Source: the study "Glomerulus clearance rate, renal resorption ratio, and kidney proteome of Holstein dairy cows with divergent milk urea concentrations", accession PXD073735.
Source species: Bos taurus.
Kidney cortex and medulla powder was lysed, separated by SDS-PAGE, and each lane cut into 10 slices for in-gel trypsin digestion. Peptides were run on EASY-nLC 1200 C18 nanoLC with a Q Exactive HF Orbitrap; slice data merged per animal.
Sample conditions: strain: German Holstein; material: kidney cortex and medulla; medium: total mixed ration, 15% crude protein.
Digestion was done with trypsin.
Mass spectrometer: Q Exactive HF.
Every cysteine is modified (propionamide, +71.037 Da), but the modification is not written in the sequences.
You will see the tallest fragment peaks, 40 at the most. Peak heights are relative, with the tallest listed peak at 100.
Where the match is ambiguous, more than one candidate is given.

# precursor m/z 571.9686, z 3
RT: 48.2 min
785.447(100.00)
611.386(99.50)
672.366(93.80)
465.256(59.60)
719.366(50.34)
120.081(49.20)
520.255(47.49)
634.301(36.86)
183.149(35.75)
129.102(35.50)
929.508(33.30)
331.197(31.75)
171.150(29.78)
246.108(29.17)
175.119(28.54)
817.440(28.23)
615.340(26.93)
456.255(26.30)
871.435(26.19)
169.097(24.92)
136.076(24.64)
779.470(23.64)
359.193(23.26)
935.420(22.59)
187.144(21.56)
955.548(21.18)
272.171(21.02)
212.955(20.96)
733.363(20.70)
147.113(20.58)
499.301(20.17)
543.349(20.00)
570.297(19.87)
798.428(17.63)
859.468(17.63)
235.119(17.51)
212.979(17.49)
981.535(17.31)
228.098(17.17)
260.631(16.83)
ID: IRDLLPAN[+0.9840]SVNPM[+15.9949]TR
How sure: 0.85
PTMs: deamidation on N8 and oxidation on M13 | Molecular formula: C72H124N22O24S | Calculated monoisotopic mass: 1712.8880 Da | Error: -2.3 ppm | Neutral mass: 1712.884 Da
Labelled peaks: 611.386 b5, 520.255 y4, 634.301 y5, 175.119 y1, 456.255 y4-CH4SO, 779.470 b7, 935.420 y8, 733.363 y6, 570.297 y5-CH4SO, 981.535 b9, 260.631 y4 2+